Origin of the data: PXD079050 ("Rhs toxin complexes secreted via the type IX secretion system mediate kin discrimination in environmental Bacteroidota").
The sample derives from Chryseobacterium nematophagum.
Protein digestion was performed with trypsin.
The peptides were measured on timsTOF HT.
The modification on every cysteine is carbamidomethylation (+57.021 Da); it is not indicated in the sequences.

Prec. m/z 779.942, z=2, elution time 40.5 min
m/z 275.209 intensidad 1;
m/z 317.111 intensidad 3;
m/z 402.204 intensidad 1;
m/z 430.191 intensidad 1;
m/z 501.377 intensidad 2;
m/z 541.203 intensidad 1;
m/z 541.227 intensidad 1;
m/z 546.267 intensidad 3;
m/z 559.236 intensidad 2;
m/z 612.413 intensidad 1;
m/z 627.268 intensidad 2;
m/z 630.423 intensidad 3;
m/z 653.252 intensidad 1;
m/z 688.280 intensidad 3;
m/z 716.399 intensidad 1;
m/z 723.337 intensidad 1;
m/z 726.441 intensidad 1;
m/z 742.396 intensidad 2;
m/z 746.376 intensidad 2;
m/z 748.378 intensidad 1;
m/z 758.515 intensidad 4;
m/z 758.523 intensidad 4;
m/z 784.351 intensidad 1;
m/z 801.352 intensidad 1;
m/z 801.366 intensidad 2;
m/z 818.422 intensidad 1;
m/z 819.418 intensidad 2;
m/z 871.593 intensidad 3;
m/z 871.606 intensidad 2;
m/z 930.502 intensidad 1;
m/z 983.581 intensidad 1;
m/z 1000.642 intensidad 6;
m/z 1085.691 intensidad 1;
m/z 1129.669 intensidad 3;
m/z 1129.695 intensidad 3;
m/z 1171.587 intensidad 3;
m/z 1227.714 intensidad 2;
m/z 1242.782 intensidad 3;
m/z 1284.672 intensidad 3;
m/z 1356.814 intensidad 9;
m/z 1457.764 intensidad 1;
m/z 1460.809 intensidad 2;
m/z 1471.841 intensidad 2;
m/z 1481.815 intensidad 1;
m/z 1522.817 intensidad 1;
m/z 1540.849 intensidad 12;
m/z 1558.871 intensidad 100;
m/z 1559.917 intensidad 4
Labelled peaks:
y2	275.21
b3	317.11
b4	430.19
y4	501.38
b5-H2O	541.23
b5	559.24
y5-H2O	612.41
y5	630.42
b6	688.28
y6	758.52
b7	801.37
y7	871.59
y8	1000.64
y9	1129.70
b10	1171.59
y10	1242.78
b11	1284.67
y11	1356.81
y12	1471.84
parent	1558.87
First choice: SDNLEEIKELLKK (99%)
Mods: none
Formula: C68H119N17O24
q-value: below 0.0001
From protein: Uncharacterized protein (D1632_12495, A0A3M7L8U1)
Neutral mass: 1557.869 Da